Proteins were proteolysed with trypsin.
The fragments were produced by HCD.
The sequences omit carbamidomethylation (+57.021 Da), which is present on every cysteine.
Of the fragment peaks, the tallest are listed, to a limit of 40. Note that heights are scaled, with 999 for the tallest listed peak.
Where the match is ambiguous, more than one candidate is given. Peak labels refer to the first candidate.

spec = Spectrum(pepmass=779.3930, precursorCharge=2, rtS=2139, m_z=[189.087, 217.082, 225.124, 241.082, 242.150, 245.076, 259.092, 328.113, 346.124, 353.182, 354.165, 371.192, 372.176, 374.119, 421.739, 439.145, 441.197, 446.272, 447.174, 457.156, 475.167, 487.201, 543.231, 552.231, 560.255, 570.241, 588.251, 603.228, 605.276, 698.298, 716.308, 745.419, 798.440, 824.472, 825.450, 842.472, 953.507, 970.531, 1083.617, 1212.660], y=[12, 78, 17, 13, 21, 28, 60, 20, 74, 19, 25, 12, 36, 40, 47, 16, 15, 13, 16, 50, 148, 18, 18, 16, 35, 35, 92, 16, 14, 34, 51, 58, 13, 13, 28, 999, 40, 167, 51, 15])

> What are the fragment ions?
ion	m/z
y4+	446.272
y7+ +PTT	745.419
y8+ +P	842.472
y8++	421.739
y9+ +Q	970.531
y10+ +L	1083.617
y11+ +E	1212.660
b2+ +TD	217.082
b3+ +E	346.124
b4+ +E	475.167
b5+ +L	588.251
b6+ +Q	716.308
y8-NH3+	825.450
y9-NH3+	953.507
b3-H2O+	328.113
b4-H2O+	457.156
b5-H2O+	570.241
b6-H2O+	698.298
a2+	189.087
a4+	447.174
a5+	560.255
int. EE-H2O	241.082
int. LQ	242.150
int. DE	245.076
int. EE	259.092
int. ELQ-H2O	353.182
int. EEL-H2O	354.165
int. ELQ	371.192
int. EEL	372.176
int. DEE	374.119
int. DEEL	487.201

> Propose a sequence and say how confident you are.
TDEELQPPTTTVAR
Certainty: confident

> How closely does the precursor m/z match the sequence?
From the calculated m/z, 779.3914, an error of +2.1 ppm follows.

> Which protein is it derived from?
Serine/threonine-protein kinase PLK2 (PLK2, Q9NYY3), residues 416 to 429.

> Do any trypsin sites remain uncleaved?
Zero missed sites.

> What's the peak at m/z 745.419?
What appears at m/z 745.419 is y7+, namely the last 7 residues (PTTTVAR), charge 1+.